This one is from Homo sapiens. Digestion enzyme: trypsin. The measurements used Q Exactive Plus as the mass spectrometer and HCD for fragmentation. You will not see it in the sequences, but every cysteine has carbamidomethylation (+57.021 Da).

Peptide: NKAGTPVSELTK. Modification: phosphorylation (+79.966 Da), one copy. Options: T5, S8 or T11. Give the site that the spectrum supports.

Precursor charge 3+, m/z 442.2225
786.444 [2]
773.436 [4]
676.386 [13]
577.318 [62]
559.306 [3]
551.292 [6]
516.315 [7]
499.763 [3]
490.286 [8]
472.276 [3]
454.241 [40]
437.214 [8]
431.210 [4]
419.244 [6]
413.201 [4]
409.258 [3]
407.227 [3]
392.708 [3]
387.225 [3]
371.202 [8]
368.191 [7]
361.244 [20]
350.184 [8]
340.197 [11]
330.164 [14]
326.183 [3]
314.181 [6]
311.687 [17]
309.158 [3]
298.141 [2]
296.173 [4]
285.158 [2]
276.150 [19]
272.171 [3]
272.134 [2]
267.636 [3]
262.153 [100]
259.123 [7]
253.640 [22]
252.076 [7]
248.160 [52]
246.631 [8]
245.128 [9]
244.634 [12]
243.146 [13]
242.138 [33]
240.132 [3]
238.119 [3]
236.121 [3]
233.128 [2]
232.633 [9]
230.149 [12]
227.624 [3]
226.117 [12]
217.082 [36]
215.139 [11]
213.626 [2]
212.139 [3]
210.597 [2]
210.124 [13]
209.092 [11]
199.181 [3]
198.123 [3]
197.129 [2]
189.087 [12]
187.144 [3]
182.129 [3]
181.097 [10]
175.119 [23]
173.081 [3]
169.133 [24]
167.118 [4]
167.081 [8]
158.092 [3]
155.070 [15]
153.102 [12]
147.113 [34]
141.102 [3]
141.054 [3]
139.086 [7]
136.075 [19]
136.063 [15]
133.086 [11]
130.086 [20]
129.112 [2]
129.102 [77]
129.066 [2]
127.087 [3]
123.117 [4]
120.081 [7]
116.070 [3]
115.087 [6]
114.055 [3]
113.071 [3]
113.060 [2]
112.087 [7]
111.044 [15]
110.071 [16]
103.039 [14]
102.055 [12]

Site assignment: T5 (NKAGT(+79.97)PVSELTK). The evidence from y5 at 577.318, y6 at 676.386 and y7 at 773.436 fits T5 and not S8. ion(s): y2 at 248.160, y3 at 361.244 and y5 at 577.318 | fits: T5 | does not fit: T11.

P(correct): 99%
Fragment assignments:
ion	m/z
immonium E	102.055
b2-H2O++	113.071
y2-NH3++	116.070
y1-H2O	129.102
y1-NH3	130.086
y1	147.113
b2-NH3	226.117
b5-H3PO4++	227.624
y2-H2O	230.149
b2	243.146
y2	248.160
b6-H3PO4++	276.150
b3-H2O	296.173
b3	314.181
internal SEL	330.164
y3	361.244
b4	371.202
y7++	387.225
internal PVSE	413.201
internal SELT	431.210
b5-H3PO4	454.241
y4-H2O	472.276
y4	490.286
b6-H3PO4	551.292
y5-H2O	559.306
y5	577.318
y6	676.386
y7	773.436